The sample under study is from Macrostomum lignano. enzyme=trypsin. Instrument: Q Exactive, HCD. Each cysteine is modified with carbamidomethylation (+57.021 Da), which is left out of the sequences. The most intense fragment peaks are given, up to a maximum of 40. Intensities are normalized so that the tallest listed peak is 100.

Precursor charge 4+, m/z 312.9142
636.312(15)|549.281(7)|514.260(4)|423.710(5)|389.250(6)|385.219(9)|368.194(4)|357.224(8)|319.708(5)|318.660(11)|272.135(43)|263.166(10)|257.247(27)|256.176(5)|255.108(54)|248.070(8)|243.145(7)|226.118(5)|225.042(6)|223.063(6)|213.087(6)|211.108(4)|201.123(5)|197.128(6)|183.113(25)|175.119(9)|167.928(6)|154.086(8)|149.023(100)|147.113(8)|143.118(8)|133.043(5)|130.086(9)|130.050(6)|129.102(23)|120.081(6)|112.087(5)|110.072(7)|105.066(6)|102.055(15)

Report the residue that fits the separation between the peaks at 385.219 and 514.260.
Spacing 129.041 -> glutamate (E), residue mass 129.043.

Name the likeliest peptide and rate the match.
- DRIEVSCNKK [0.99]

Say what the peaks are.
b2-17 (255.108), b2 (272.135), y1-18 (129.102), Imm-E (102.055), y5 (636.312), y5^2 (318.660), b3 (385.219), y1-17 (130.086), a3 (357.224), y1 (147.113), y4 (549.281), y3 (389.250), y7-18^2 (423.710), Imm-C(cam) (133.043), Imm-R-17 (112.087), y6^2 (368.194), b4 (514.260)

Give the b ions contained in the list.
b2, b3 and b4.

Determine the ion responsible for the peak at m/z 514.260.
The peak at m/z 514.260 is assigned to b4, which represents the first 4 residues (DRIE), charge 1+.

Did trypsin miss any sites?
The enzyme failed to cut after R2 and K9, giving a count of 2.

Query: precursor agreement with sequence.
The error is -1.2 ppm, given a calculated m/z of 312.9146.